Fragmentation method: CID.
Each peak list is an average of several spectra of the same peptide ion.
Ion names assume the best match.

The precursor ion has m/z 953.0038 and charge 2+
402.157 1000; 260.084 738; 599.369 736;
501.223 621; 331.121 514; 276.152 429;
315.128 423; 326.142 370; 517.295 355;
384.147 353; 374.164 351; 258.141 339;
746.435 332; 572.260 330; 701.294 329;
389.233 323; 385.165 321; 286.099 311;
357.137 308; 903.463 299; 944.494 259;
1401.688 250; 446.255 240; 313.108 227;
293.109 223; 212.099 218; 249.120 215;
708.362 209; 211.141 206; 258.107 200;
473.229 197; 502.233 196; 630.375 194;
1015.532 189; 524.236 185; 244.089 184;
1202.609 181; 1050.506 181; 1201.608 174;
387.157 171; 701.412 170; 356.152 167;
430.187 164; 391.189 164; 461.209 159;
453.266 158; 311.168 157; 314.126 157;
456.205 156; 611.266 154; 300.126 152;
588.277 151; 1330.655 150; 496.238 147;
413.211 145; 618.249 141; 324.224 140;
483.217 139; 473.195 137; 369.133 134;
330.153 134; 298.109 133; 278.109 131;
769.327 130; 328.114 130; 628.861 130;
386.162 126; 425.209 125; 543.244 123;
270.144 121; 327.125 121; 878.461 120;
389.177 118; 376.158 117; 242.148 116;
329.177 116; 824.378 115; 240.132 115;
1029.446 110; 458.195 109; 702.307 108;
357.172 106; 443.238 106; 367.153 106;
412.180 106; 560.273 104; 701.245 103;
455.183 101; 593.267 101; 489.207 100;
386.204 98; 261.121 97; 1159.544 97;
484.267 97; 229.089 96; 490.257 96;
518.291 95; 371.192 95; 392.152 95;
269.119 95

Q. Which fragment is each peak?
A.
276.152	y2 +EK
389.233	y3 +I
599.369	y5 +PI
746.435	y6 +F
903.463	y15++
311.168	b3 +VPN
425.209	b4 +N
588.277	b5 +Y
1159.544	b10
258.141	y2-H2O
1029.446	b9-NH3
560.273	a5
944.494	precursor-NH3++

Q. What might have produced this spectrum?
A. VPNNYETDLIFPIIEK - firm

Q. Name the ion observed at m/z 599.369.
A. The peak at m/z 599.369 belongs to y5, i.e. the last 5 residues (PIIEK), charge 1+.

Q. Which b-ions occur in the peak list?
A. b3, b4, b5 and b10.